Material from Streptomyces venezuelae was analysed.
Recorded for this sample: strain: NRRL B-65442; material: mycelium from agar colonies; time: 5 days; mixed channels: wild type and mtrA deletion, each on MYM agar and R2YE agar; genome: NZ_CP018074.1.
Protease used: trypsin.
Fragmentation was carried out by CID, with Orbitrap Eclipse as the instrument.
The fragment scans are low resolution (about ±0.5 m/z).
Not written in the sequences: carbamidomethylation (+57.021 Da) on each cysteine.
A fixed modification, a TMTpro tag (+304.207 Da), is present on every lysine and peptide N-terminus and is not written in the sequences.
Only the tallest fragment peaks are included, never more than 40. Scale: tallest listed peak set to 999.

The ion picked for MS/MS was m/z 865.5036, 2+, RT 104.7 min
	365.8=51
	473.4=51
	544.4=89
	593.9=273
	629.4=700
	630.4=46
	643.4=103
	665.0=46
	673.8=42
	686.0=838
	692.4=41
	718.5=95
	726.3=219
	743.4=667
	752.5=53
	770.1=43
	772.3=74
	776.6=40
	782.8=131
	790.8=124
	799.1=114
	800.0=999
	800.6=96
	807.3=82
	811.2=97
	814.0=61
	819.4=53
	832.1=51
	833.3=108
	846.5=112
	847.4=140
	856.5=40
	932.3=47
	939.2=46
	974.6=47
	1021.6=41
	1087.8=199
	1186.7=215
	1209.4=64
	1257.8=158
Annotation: y4 = 473.4 | y5 +A = 544.4 | y6 +V = 643.4 | b4 = 718.5 | b5 +Q = 846.5 | b6 +Q = 974.6 | b7 +I = 1087.8 | b8 +V = 1186.7 | b9 +A = 1257.8 | b3-18 = 629.4 | parent-18(2+) = 856.5
Putative peptide: VQDAQQIVALDLL [0.99]
Modifications: only the fixed ones
Monoisotopic mass: 1728.9946 Da
Precursor error: -1.2 ppm
Explained intensity: 28%
Backbone bonds with an ion: 6 of 12
Measured neutral mass: 1728.993 Da
Residues the ladder does not order: V1-A4, L10-L13